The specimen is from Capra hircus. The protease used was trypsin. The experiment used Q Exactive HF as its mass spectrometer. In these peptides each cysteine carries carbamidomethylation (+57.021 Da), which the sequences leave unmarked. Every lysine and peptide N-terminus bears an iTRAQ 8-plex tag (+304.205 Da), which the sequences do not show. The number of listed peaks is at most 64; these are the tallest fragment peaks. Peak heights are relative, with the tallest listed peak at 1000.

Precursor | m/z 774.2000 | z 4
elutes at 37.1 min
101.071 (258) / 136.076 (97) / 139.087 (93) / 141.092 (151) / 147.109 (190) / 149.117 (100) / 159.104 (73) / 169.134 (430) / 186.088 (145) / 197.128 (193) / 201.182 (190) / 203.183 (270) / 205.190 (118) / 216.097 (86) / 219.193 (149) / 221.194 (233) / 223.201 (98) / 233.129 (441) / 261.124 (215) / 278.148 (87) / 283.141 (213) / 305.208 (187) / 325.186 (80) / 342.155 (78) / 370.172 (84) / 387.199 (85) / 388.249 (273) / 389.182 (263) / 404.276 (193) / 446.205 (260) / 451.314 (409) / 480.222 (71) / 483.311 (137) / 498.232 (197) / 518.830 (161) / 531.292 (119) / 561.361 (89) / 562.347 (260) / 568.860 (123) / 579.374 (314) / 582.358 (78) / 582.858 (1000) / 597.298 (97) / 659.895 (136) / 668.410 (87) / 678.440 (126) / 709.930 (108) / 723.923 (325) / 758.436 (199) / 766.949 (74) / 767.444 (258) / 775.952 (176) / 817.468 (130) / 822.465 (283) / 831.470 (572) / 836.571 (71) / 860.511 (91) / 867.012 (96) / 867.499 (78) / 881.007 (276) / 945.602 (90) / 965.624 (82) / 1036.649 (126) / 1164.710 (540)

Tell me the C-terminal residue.
K, that is, lysine.

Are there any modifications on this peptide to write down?
Negative.

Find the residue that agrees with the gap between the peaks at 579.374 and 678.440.
The peaks are 99.066 apart, matching valine (V) with residue mass 99.068.

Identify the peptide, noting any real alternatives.
VKEAQPGQSQVPYQGLPVQK [0.99]

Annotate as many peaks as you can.
b(5)^2 582.86
b(10)^2 831.47
b(5) 1164.71
int(PY-28) 233.13
int(VP-28) 169.13
y(1) 451.31
b(8)^2 723.92
y(2) 579.37
b(10)-18^2 822.47
b(11)^2 881.01
y(4)^2 388.25
int(PYQ) 389.18
y(2)-17 562.35
b(9)^2 767.44
imm Q 101.07
int(PY) 261.12
b(9)-18^2 758.44
int(VP) 197.13
b(1) 404.28
tag ion 305.21
b(4)^2 518.83
int(GQ) 186.09
b(3)^2 483.31
b(7)^2 659.90
b(4) 1036.65
y(3) 678.44
int(PGQSQV) 597.30
imm Y 136.08
y(6) 945.60
y(2)-18 561.36
int(QS) 216.10
int(PGQS) 370.17
b(3) 965.62
int(QVP) 325.19
b(2) 836.57

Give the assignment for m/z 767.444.
The signal at m/z 767.444 corresponds to b(9)^2, namely the first 9 residues (VKEAQPGQS), charge 2+.

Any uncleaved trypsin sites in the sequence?
missed=1; after K2.

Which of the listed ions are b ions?
b1, b2, b3, b4, b5, b7, b8, b9, b10 and b11.

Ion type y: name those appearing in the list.
y1, y2, y3, y4 and y6.